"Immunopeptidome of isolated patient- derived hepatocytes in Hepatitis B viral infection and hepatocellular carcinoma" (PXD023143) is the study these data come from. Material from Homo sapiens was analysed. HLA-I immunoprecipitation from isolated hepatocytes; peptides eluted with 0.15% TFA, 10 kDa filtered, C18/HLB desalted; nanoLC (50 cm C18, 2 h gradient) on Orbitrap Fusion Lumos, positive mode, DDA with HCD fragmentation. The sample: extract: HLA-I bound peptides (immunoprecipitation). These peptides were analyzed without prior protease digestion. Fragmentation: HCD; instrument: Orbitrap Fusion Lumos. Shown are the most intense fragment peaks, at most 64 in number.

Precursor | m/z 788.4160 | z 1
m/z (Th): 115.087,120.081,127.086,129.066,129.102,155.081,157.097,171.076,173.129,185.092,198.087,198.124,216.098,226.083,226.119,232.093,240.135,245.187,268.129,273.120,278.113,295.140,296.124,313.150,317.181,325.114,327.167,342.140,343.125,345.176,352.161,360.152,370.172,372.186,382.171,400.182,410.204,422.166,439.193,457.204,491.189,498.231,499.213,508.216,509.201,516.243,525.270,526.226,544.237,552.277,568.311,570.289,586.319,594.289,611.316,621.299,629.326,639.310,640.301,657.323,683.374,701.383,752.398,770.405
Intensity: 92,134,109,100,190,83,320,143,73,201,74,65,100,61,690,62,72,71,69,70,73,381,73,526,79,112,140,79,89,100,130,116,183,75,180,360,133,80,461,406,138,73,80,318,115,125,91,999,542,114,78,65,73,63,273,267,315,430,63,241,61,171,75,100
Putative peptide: SPQSGSIL
How sure: very high, 99%
Elemental formula: C33H57N9O13 | Calculated mass: 787.4076 Da | Explained intensity: 63% | Backbone bonds with an ion: 7 of 7 | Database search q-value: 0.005 | Source protein: Pre-B-cell leukemia transcription factor-interacting protein 1 (PBXIP1, Q96AQ6) | Species: Homo sapiens | Measured neutral mass: 787.409 Da
Peaks accounted for: y2 245.19; y7 701.38; b2 185.09; b3 313.15; b4 400.18; b5 457.20; b6 544.24; b7 657.32; y6-H2O 586.32; y7-H2O 683.37; b4-H2O 382.17; b5-H2O 439.19; b6-H2O 526.23; b7-H2O 639.31; a2 157.10; a4 372.19; a6 516.24; a7 629.33; p-H2O 770.41; QS-H2O internal 198.09; PQ-CO internal 198.12; QS internal 216.10; PQ internal 226.12; SGS internal 232.09; QSG internal 273.12; SGSI internal 345.18; QSGS internal 360.15; PQSG internal 370.17; PQSGSI internal 570.29